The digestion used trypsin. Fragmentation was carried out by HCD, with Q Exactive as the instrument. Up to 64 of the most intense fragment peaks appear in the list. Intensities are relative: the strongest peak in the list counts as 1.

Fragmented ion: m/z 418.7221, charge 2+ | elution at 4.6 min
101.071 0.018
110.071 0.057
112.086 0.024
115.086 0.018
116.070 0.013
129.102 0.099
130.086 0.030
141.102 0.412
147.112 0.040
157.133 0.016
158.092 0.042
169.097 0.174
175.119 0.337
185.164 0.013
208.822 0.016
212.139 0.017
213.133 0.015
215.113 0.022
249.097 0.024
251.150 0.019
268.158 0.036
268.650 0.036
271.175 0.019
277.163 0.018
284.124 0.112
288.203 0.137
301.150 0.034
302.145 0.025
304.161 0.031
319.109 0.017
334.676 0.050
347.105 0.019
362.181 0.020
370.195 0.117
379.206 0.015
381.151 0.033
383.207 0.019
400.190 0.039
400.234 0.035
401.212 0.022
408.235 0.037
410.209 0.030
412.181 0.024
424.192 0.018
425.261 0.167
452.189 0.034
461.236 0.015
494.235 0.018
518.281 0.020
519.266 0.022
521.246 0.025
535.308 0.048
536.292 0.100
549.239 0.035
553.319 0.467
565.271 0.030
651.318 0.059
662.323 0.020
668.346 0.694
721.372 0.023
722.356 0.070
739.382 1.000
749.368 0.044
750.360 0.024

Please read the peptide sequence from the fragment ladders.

From precursor m/z 418.7221 and charge 2+, the neutral mass comes to 835.430 Da.

y ladder (C-terminus first), start = water + proton (19.018):
y1 175.119: +156.101 = R
y2 288.203: +113.084 = L/I
y3 425.261: +137.058 = H
y4 553.319: +128.058 = Q
y5 668.346: +115.027 = D
y6 739.382: +71.036 = A
Gap between the last y ion and the whole peptide (MH+): 97.05 = P

b series (read from the N-terminus; start 1.007, a proton):
b2 169.097: +168.090 = perhaps A + P (order unknown)
b3 284.124: +115.027 = D
b4 412.181: +128.057 = Q
b5 549.239: +137.058 = H
b6 662.323: +113.084 = L/I
Last b ion to MH+ minus water: 156.10 = R

The match is the peptide PADQHLR. Its calculated mass is 835.430 Da. The masses do not tell L from I, so that choice is not read from the ladders.

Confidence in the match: confident, 99%
Fragment annotation: 101.071 imm Q; 110.071 imm H; 112.086 imm R-NH3; 141.102 a(2); 158.092 y(1)-NH3; 169.097 b(2); 175.119 y(1); 251.150 internal-HL; 268.650 y(4)-NH3 2+; 271.175 y(2)-NH3; 277.163 y(4) 2+; 284.124 b(3); 288.203 y(2); 334.676 y(5) 2+; 370.195 y(6) 2+; 379.206 internal-QHL; 381.151 internal-DQH; 408.235 y(3)-NH3; 410.209 prec-NH3 2+; 412.181 b(4); 425.261 y(3); 452.189 internal-ADQH; 494.235 internal-DQHL; 521.246 a(5); 535.308 y(4)-H2O; 536.292 y(4)-NH3; 549.239 b(5); 553.319 y(4); 651.318 y(5)-NH3; 662.323 b(6); 668.346 y(5); 721.372 y(6)-H2O; 722.356 y(6)-NH3; 739.382 y(6)